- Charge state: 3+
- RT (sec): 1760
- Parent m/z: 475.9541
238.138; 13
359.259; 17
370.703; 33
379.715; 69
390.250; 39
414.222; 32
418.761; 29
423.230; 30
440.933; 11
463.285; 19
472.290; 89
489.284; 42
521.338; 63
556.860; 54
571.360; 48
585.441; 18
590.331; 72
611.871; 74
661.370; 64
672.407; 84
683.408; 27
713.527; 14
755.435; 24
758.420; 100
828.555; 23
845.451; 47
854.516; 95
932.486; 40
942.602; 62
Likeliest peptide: ANQAVNDKLLVLK, confident, 99%
Precursor mass error: +3.8 ppm | Bond coverage: 7 of 12 | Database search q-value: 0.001
Annotated peaks: {"359.259": "y3+ +VLK", "585.441": "y5+ +LL", "713.527": "y6+ +K", "828.555": "y7+ +D", "942.602": "y8+ +N", "521.338": "y9++ +V", "556.860": "y10++ +A", "463.285": "y8-NH3++", "611.871": "y11-H2O++"}

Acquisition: Source organism: Arabidopsis thaliana. Sample details: strain: Col-0; time: 2.5 weeks growth; medium: soil, 16 hour photoperiod. The protein sample was treated with trypsin for digestion. Data were collected on Q Exactive.